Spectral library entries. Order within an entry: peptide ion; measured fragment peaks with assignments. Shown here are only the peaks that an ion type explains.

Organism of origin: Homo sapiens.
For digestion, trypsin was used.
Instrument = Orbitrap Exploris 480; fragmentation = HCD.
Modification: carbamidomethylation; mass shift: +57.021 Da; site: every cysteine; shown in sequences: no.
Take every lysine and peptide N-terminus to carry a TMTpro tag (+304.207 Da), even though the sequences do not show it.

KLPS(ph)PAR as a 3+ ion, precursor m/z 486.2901
112.087 7 imm. R-NH3
158.092 7 y1-NH3
175.119 53 y1
246.156 3 y2
305.215 7 whole tag
325.198 4 y3-H2O
326.182 8 y3-NH3
343.209 64 y3
369.262 23 b1++
425.804 46 b2++
453.630 100 precursor-H3PO4+++
508.841 30 b4-H3PO4++
509.283 34 y5-H3PO4
557.368 3 b5-H3PO4++
592.880 8 b6-H3PO4++
622.368 7 y6-H3PO4
737.516 3 b1
Probability: 98%

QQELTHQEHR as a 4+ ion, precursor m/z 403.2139
110.071 75 imm. H
112.087 6 imm. R-NH3
158.092 7 y1-NH3
175.119 43 y1
215.139 11 int LT
239.114 15 int TH
305.215 100 whole tag
312.178 51 y2
344.669 7 y5-H2O++
353.673 45 y5++
367.173 8 int THQ
395.194 7 y6-H2O++
405.278 12 a1
433.273 63 b1
441.222 20 y3
516.254 15 y8-H2O++
525.263 5 y8++
544.303 7 b2-NH3
551.269 8 y4-H2O
552.254 11 y4-NH3
561.332 12 b2
569.279 82 y4
706.338 32 y5
807.388 15 y6
Probability: 99%

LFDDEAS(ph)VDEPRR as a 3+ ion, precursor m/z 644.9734
112.087 33 imm. R-NH3
120.081 53 imm. F
157.108 17 y1-H2O
175.119 100 y1
214.640 97 y3++
270.157 31 y4-H2O++
279.161 36 y4++
305.215 62 whole tag
383.203 16 int EPR
411.246 22 y3-NH3
418.298 80 b1
420.721 24 y7-H3PO4++
428.273 35 y3
456.239 31 y8-H3PO4++
520.758 66 y9-H3PO4++
557.316 21 y4
578.275 57 y10-H3PO4++
612.311 97 precursor-H3PO4+++
655.314 37 y5-NH3
672.343 17 y5
680.397 61 b3
795.417 80 b4
924.460 25 b5
1278.613 27 b9-H3PO4
1417.631 21 y12-H3PO4
Probability: 99%

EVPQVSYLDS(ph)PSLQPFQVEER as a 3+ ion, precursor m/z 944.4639
120.081 13 imm. F
136.076 32 imm. Y
157.098 3 int PS-CO
167.082 7 int PS-H2O
175.119 16 y1
185.092 5 int PS
201.124 6 int SL
226.118 14 int PQ
245.129 4 int PF
276.135 3 int FQ
304.161 11 y2
305.215 9 whole tag
325.187 6 int VPQ
373.186 10 int QPF
433.205 14 y3
434.257 24 b1
505.331 7 a2
507.756 4 y8-H2O++
532.271 10 y4
533.326 89 b2
660.333 9 y5
699.858 3 y12-H3PO4++
730.441 5 a4
758.436 37 b4
807.400 7 y6
829.515 4 a5
857.503 18 b5
887.422 4 y7-NH3
904.452 100 y7
926.532 19 b6-H2O
927.518 5 b6-NH3
1014.500 5 y8-H2O
1015.489 9 y8-NH3
1032.511 20 y8
1089.598 5 b7-H2O
1090.582 3 b7-NH3
1107.603 8 b7
1145.602 9 y9
1220.687 9 b8
1232.630 6 y10
1329.674 13 y11
1335.720 3 b9
1398.700 4 y12-H3PO4
1404.728 4 b10-H3PO4
1513.731 16 y13-H3PO4
1626.814 5 y14-H3PO4
1876.917 3 y16-H3PO4
Probability: 99%